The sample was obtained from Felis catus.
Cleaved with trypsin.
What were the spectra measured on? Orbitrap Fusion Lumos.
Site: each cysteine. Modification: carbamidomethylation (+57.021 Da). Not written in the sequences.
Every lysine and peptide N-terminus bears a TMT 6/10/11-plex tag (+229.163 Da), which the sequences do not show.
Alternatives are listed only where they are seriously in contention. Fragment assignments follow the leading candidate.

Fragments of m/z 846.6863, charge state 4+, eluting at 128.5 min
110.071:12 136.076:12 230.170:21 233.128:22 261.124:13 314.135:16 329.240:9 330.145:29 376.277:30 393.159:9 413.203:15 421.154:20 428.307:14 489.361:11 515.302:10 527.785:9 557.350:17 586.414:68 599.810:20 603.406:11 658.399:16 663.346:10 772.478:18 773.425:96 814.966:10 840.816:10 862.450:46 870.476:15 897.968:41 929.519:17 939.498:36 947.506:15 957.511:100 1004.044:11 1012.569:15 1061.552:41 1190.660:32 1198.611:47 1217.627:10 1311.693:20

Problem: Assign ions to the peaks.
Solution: b7 = 957.511 | b5 = 773.425 | y3 = 586.414 | y8 = 1198.611 | y13²⁺ = 862.450 | y7 = 1061.552 | y14²⁺ = 897.968 | b7-H2O = 939.498 | y1 = 376.277 | internal PY-CO = 233.128 | cleaved tag = 230.170 | y8²⁺ = 599.810 | y9 = 1311.693 | internal PYC = 421.154 | y5 = 772.478 | a7 = 929.519 | b3 = 557.350 | b4 = 658.399 | internal TDP = 314.135 | internal PDTV = 413.203 | y15²⁺ = 947.506 | b6 = 870.476 | b2 = 428.307 | internal PY = 261.124 | imm(H) = 110.071 | imm(Y) = 136.076 | y2 = 489.361 | y16²⁺ = 1004.044 | internal PDTVIH = 663.346 | b9 = 1217.627 | b1 = 329.240

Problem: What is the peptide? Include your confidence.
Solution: VVETDPSPYCIVAPDTVIHCEGEPIK - very strong

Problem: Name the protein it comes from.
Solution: Transitional endoplasmic reticulum ATPase (VCP, A0ABI7XMA1), residues 165 to 190.

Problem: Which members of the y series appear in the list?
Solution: y1, y2, y3, y5, y7, y8, y9, y13, y14, y15 and y16.

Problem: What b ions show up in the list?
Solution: b1, b2, b3, b4, b5, b6, b7 and b9.